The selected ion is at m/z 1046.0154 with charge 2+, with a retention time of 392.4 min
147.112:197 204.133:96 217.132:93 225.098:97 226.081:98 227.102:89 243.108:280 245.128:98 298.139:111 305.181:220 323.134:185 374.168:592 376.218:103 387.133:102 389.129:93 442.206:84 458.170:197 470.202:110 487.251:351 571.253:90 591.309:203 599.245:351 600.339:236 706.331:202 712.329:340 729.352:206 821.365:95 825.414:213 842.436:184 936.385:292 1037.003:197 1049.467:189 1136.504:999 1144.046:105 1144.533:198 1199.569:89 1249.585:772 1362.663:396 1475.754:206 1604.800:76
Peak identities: 147.112 y1, 204.133 y2, 305.181 y3, 376.218 y4, 591.309 y6, 706.331 y7, 821.365 y8, 936.385 y9, 1049.467 y10, 1136.504 y11, 1249.585 y12, 1362.663 y13, 1475.754 y14, 1604.800 y15, 243.108 b2, 729.352 b6, 842.436 b7, 225.098 b2-H2O, 226.081 b2-NH3, 323.134 b3-NH3, 470.202 b4-NH3, 599.245 b5-NH3, 712.329 b6-NH3, 825.414 b7-NH3, 1037.003 prec-H2O^2+, 217.132 int(PF-CO), 245.128 int(PF), 374.168 int(PFE), 487.251 int(PFEL), 600.339 int(PFELL)
Suggested sequence: QNPFELLISLDDDNTATGK (99%)
PTMs: none; Mass error: -0.3 ppm; Matched intensity: 87%; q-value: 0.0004; From protein: alpha-glucosidase (TRIADDRAFT_10696, B3RWC1); Order not fixed by the main ion series: Q1-N2, P3-F4, N14-T15

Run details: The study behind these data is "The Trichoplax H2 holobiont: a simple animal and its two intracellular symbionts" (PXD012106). organism=Trichoplax sp. H2. Recorded for this sample: material: whole animals. Proteolysis: trypsin. Fragmentation: HCD; instrument: Q Exactive.